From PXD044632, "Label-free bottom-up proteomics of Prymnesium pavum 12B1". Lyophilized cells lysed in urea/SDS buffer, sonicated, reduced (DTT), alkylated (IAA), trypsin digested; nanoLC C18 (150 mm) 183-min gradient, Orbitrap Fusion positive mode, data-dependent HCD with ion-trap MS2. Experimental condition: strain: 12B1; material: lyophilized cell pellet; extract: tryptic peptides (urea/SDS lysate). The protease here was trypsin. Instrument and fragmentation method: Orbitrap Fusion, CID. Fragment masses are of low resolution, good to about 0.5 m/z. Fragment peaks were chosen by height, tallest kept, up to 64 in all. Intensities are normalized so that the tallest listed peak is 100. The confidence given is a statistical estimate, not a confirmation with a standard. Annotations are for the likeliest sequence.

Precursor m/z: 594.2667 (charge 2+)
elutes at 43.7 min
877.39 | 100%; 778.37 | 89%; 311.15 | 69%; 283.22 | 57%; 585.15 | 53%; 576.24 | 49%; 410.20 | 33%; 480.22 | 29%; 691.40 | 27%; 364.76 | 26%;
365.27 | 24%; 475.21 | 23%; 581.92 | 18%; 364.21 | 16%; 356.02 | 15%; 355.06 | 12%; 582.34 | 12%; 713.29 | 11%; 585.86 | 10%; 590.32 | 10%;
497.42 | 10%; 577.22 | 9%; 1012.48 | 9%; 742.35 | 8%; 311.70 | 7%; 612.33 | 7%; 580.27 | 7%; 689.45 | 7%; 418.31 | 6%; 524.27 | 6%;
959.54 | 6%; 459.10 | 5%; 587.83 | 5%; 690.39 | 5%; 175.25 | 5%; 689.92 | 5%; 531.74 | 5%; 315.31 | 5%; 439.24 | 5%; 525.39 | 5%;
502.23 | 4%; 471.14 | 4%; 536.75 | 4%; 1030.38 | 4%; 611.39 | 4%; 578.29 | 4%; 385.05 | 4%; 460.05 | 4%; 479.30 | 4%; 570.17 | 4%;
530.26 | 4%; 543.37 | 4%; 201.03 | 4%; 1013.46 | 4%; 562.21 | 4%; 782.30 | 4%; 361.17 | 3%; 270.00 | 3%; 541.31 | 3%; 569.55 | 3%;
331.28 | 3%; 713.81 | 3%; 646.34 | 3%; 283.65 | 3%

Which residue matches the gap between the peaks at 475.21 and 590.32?
The observed gap, 115.11, agrees with the residue mass of aspartate (D), 115.03.

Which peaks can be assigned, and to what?
877.39 y9, 778.37 y8, 311.15 b2, 283.22 a2, 585.15 prec-H2O 2+, 410.20 b3, 480.22 b4-NH3, 691.40 y7, 475.21 y5, 713.29 b6, 590.32 y6, 497.42 b4, 742.35 a7, 580.27 b5-H2O, 418.31 y4, 175.25 y1, 439.24 y9 2+, 479.30 b4-H2O, 1013.46 b10, 361.17 y3

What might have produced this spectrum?
YFVSTDGGGER (confidence 99%)